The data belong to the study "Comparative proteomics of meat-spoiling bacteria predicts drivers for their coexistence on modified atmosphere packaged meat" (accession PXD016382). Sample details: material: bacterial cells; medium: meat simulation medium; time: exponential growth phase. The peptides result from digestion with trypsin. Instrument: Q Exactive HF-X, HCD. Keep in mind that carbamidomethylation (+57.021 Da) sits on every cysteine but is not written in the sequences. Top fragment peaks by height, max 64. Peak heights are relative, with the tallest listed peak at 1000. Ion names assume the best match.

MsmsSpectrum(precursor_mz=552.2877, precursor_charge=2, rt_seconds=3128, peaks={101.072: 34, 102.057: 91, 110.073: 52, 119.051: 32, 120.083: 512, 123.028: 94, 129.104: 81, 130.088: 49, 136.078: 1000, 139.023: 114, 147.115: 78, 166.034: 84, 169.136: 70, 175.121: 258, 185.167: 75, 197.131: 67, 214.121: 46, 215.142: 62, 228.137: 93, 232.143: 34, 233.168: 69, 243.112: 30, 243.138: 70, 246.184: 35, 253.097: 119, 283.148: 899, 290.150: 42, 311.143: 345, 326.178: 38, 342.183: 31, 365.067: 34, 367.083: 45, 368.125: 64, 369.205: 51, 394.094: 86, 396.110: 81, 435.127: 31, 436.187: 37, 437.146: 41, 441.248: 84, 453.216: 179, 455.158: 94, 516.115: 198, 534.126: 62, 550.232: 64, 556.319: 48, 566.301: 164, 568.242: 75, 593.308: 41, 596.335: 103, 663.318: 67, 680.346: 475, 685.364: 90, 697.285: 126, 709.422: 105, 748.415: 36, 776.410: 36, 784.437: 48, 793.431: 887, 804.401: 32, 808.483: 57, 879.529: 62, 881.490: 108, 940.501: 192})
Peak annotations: y1 +R = 175.121 | y2 +D = 290.150 | y3 +Y = 453.216 | y4 +L = 566.301 | y5 +N = 680.346 | y6 +L = 793.431 | y7 +F = 940.501 | b2 +YF = 311.143 | y3-NH3 = 436.187 | y5-NH3 = 663.318 | y6-NH3 = 776.410 | a2 = 283.148 | LN internal = 228.137 | F immonium = 120.083 | Y immonium = 136.078
Proposed sequence: YFLNLYDR
Conf.: 99%
Other possibilities: -
Error: +14.6 ppm
Intensity explained: 61%
Bonds covered: 7 of 7
Protein match: Alpha,alpha-phosphotrehalase (treC, A0A7Z8D0K5)
Location: 156-163
Measured neutral mass: 1102.561 Da